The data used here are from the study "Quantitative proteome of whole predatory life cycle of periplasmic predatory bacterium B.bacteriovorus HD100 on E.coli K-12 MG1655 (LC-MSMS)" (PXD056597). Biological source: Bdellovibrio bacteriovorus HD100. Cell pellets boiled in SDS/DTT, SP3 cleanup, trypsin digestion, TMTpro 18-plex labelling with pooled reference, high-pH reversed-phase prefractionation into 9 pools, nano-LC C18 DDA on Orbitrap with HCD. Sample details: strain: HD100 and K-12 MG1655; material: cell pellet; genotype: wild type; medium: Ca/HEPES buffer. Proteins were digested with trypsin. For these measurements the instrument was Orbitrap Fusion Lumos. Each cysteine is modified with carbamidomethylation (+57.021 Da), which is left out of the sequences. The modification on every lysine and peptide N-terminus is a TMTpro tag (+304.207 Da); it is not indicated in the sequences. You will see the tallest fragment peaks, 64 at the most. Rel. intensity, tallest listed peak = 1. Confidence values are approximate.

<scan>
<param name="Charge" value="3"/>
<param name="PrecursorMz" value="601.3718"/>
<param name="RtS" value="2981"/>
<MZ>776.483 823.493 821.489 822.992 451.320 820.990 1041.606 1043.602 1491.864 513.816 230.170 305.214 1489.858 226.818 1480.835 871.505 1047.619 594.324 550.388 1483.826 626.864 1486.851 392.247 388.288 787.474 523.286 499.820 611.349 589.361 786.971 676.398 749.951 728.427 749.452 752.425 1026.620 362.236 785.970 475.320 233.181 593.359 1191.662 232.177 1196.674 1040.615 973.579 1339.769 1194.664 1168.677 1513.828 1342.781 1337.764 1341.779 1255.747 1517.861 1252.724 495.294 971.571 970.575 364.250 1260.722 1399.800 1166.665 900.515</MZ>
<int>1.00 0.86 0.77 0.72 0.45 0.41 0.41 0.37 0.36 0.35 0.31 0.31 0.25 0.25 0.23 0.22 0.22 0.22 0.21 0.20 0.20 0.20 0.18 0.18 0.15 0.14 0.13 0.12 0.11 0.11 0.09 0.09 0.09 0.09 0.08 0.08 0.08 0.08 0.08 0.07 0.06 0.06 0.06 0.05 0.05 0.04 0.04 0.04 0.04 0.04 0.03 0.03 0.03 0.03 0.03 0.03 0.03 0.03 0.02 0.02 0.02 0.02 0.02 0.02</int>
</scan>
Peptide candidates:
* SMAKPEVK [0.99]
PTMs: only the fixed ones
Chemical formula: C62[13C]21H143N13[15N]6O21S
Calculated monoisotopic mass: 1801.0953 Da
Mass error: -1.0 ppm
Bonds covered: 6 of 7
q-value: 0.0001
Organism: Bdellovibrio bacteriovorus
Matched peaks:
m/z 305.214: intact tag
m/z 364.250: a1
m/z 392.247: b1
m/z 451.320: y1
m/z 495.294: a2
m/z 513.816: b4 2+
m/z 523.286: b2
m/z 550.388: y2
m/z 594.324: b3
m/z 626.864: b6 2+
m/z 676.398: b7 2+
m/z 776.483: y4
m/z 1026.620: b4
m/z 1252.724: b6